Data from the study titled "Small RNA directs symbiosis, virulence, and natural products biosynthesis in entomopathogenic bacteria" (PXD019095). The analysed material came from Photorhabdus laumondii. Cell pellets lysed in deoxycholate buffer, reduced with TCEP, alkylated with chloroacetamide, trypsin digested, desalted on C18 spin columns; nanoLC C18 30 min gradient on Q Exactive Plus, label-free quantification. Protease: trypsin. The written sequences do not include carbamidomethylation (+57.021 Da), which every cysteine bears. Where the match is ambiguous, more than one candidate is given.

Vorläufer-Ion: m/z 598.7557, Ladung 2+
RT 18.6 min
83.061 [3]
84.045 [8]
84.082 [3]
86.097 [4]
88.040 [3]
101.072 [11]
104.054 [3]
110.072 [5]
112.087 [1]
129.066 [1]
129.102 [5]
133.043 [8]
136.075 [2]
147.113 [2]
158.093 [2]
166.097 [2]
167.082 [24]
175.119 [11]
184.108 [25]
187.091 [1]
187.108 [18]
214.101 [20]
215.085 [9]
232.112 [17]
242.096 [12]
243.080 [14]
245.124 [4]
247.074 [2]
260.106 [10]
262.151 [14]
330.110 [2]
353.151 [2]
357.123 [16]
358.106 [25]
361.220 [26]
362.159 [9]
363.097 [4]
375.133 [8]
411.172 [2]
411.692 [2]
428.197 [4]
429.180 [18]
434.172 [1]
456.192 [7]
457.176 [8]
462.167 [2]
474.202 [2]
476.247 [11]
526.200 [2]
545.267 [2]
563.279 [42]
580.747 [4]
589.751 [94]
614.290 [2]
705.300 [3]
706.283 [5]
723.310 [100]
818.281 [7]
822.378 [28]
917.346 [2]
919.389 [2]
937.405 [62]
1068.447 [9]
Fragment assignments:
175.119  y1 +R
262.151  y2 +S
361.220  y3 +V
476.247  y4 +D
563.279  y5 +S
723.310  y6 +C
362.159  y6++
822.378  y7 +V
411.692  y7++
937.405  y8 +D
1068.447  y9 +M
260.106  b2 +QM
375.133  b3 +D
474.202  b4 +V
158.093  y1-NH3
245.124  y2-NH3
545.267  y5-H2O
705.300  y6-H2O
706.283  y6-NH3
353.151  y6-H2O++
919.389  y8-H2O
242.096  b2-H2O
243.080  b2-NH3
357.123  b3-H2O
358.106  b3-NH3
456.192  b4-H2O
457.176  b4-NH3
818.281  b7-H2O
917.346  b8-H2O
101.072  a1
232.112  a2
589.751  prec-H2O++
187.108  int(VS)
247.074  int(MD)
363.097  int(CSD)
462.167  int(DVCS)
84.045  imm. Q-NH3
88.040  imm. D
104.054  imm. M
112.087  imm. R-NH3
133.043  imm. C(cam)
Candidates, best first: {"QMDVCSDVSR": "almost certain, 99%"}
PTMs: only the fixed ones
Molecular formula: C45H77N15O19S2
Theoretical neutral mass: 1195.4962 Da
Bond coverage: 9 of 9
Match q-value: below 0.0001
Residues the ladder does not order: none